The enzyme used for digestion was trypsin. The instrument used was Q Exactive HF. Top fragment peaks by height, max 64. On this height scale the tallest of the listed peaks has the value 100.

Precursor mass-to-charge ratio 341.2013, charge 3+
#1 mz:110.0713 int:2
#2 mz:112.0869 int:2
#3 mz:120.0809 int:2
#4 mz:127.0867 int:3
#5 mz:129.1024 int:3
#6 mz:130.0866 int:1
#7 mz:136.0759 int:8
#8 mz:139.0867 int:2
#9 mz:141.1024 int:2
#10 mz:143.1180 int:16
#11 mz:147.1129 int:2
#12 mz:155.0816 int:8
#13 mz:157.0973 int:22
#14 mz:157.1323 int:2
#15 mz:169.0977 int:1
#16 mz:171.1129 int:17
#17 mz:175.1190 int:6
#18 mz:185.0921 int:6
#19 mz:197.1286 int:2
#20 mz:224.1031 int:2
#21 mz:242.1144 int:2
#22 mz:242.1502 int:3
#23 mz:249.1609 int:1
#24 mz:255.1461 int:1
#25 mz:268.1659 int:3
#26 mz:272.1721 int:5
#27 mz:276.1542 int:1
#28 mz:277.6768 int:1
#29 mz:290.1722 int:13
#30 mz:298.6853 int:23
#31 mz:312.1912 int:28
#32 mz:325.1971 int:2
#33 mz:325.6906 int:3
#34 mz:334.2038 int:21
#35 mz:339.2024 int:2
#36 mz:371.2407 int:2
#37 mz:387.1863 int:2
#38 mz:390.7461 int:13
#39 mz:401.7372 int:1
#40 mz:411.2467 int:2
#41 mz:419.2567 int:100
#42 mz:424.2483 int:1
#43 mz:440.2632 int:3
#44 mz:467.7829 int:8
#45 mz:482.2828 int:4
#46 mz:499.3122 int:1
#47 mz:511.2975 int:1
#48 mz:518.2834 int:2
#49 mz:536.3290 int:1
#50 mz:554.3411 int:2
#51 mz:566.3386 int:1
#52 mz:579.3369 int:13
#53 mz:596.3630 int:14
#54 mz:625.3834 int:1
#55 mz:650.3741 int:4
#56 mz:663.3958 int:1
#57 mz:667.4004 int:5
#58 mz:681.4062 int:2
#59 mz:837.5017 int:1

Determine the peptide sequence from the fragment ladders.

In neutral form, the 3+ precursor at m/z 341.2013 has a mass of 1020.582 Da.

The y ions, taken from the C-terminus, build up from water plus a proton (19.018):
y1 175.1190: +156.1012 = R
y2 272.1721: +97.0531 = P
y4 499.3122: +227.1401 = possibly A + R, or L/I + N, or Q + V
y5 596.3630: +97.0508 = P
y6 667.4004: +71.0374 = A
y8 837.5017: +170.1013 = possibly A + V, or G + L/I
How far from the last y ion to MH+? 184.09 = possibly P + S

Take a proton (1.007) as the start and read the b series from the N-terminus:
b2 185.0921: +184.0848 = possibly P + S
b3 242.1144: +57.0223 = G

Joining the ladders at b 242.1144 and y 667.4004: 113.08 = L/I

Sequence with mass gaps: [184.0848 Da]GLAP[227.1401 Da]PR. Read L as L or I.

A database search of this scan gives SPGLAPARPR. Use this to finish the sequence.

- SP: calculated 184.085, observed 184.0848
- AR: calculated 227.138, observed 227.1401
Its calculated mass is 1020.583 Da, and the precursor gives 1020.582.

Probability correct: 99%
Peak identities: 112.0869 immonium R-NH3, 127.0867 int PG-CO, 141.1024 int AP-CO, 143.1180 int GL-CO, 155.0816 int PG, 157.0973 a(2), 169.0977 int AP, 171.1129 int GL, 175.1190 y(1), 185.0921 b(2), 224.1031 b(3)-H2O, 242.1144 b(3), 242.1502 int GLA, 255.1461 y(2)-NH3, 268.1659 int PGL, 272.1721 y(2), 290.1722 y(5)-NH3++, 298.6853 y(5)++, 312.1912 y(9)+++, 325.1971 int PAR, 325.6906 y(6)-NH3++, 334.2038 y(6)++, 339.2024 int PGLA, 390.7461 y(7)++, 411.2467 y(3)-NH3, 419.2567 y(8)++, 467.7829 y(9)++, 482.2828 y(4)-NH3, 499.3122 y(4), 511.2975 prec++, 579.3369 y(5)-NH3, 596.3630 y(5), 650.3741 y(6)-NH3, 667.4004 y(6), 837.5017 y(8)